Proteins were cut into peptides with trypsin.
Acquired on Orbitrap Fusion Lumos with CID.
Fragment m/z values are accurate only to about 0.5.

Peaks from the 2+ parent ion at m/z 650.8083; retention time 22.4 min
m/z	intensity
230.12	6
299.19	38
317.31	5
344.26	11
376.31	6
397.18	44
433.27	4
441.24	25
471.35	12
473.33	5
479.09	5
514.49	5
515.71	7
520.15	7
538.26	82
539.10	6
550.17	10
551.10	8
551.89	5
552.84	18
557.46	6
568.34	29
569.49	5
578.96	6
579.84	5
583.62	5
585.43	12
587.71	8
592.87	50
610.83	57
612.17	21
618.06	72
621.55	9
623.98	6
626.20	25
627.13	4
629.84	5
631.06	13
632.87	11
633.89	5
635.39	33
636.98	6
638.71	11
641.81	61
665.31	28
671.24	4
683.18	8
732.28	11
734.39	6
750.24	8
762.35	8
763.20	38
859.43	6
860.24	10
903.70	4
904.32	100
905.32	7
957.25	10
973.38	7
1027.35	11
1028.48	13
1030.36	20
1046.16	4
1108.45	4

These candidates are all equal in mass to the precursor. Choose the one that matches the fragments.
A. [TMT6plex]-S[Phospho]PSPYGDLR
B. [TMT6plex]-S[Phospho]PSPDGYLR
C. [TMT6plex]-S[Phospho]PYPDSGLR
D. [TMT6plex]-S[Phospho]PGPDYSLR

Choice D ([TMT6plex]-S[Phospho]PGPDYSLR). In terms of matched b and y ions, the counts are 2 for A, 2 for B, 2 for C and 6 for D.

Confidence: 99%
Fragment assignments: y8 = 904.32; y4 = 538.26; precursor-H2O++ = 641.81; b1 = 397.18; b5 = 763.20; b5-H3PO4 = 665.31; b8-H3PO4 = 1028.48; y6-H2O = 732.28; b4-H3PO4 = 550.17; y6 = 750.24; y4-H2O = 520.15; y8 iso1 = 905.32; y4 iso1 = 539.10; b8-H2O = 1108.45